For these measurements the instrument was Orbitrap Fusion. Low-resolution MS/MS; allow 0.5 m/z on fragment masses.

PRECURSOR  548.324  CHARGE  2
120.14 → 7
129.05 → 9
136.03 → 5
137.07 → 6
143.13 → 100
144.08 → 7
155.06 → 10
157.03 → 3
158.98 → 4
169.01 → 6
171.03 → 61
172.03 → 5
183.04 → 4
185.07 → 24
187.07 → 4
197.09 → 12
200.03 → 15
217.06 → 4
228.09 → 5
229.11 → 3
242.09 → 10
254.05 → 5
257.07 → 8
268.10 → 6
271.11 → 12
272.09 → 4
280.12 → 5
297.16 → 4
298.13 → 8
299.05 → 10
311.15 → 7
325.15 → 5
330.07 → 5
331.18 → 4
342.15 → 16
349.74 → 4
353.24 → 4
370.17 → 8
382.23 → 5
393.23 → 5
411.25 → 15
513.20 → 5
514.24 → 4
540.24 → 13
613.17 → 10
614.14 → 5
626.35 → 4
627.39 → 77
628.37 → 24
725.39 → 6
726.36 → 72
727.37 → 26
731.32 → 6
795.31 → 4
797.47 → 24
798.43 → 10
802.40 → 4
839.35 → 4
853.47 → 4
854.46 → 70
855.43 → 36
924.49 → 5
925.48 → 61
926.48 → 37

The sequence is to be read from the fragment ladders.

Converting the precursor at m/z 548.324 (2+) to neutral mass gives 1094.633 Da.

y ladder, starting at 19.018 for water plus a proton, read from the C-terminus:
y ion 185.07: +166.05 = a stretch that the mass alone does not identify
y ion 298.13: +113.06 = L/I
y ion 411.25: +113.12 = L/I
y ion 540.24: +128.99 = E
y ion 627.39: +87.15 = S
y ion 726.36: +98.97 = V
y ion 797.47: +71.11 = A
y ion 854.46: +56.99 = G
y ion 925.48: +71.02 = A
From the end of the y ladder to the whole peptide (MH+): 170.16 = a gap consistent with A + V, or G + L/I

Starting from a proton (1.007), the b series reads from the N-terminus:
b2 171.03: +170.02 = a gap consistent with A + V, or G + L/I
b3 242.09: +71.06 = A
b4 299.05: +56.96 = G
b5 370.17: +71.12 = A
b ion 798.43: +428.26 = a stretch that the mass alone does not identify
What remains between the final b ion and the whole peptide (MH+, less water)? 279.20 = a stretch that the mass alone does not identify

Result: <170.02>AGAVSELL<166.05>, incomplete where a mass is shown. Leu and Ile weigh the same, so both are written L.

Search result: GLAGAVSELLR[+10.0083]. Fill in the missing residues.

The gap of 170.02 is GL, calculated 170.106.
The gap of 166.05 is R[+10.0083], calculated 166.109.
Calculated mass 1094.632 Da; observed 1094.633 Da.

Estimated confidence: 99%
Labelled peaks:
- a2+, 143.13
- y5+, 627.39
- y6+, 726.36
- y8+, 854.46
- y9+, 925.48
- b2+, 171.03
- y9+ iso1, 926.48
- y8+ iso1, 855.43
- y6+ iso1, 727.37
- y5+ iso1, 628.37
- y1+, 185.07
- y7+, 797.47
- a5+, 342.15
- y3+, 411.25
- y4+, 540.24
- a4+, 271.11
- b4+, 299.05
- b9+, 798.43
- b3+, 242.09
- b5+, 370.17
- y2+, 298.13
- y2-H2O+, 280.12
- y3-H2O+, 393.23